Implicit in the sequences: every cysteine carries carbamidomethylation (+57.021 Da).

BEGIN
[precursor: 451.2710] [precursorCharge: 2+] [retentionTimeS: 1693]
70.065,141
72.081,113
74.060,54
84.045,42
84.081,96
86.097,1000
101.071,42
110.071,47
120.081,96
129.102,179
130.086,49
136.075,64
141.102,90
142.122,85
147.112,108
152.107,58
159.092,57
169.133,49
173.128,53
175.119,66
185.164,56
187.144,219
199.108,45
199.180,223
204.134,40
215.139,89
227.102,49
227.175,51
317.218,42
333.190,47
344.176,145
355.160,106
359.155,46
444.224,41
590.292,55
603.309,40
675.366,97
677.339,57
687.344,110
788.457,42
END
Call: ILTQELGK
Confidence: 80%
Identified fragments: y1 +K (147.112), y2 +G (204.134), y3 +L (317.218), y6 +TQE (675.366), y7 +L (788.457), b2 +IL (227.175), y1-18 (129.102), y1-17 (130.086), a2 (199.180), LT-28 internal (187.144), LT internal (215.139), TQE internal (359.155), imm(T) (74.060), imm(E-18) (84.045), imm(K-17) (84.081), imm(L/I) (86.097), imm(Q) (101.071)

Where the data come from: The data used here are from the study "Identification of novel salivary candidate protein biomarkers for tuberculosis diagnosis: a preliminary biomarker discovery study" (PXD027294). Species: Homo sapiens. Experimental condition: material: saliva. The proteins had been digested by trypsin. Mass spectrometer Q Exactive, fragmentation HCD.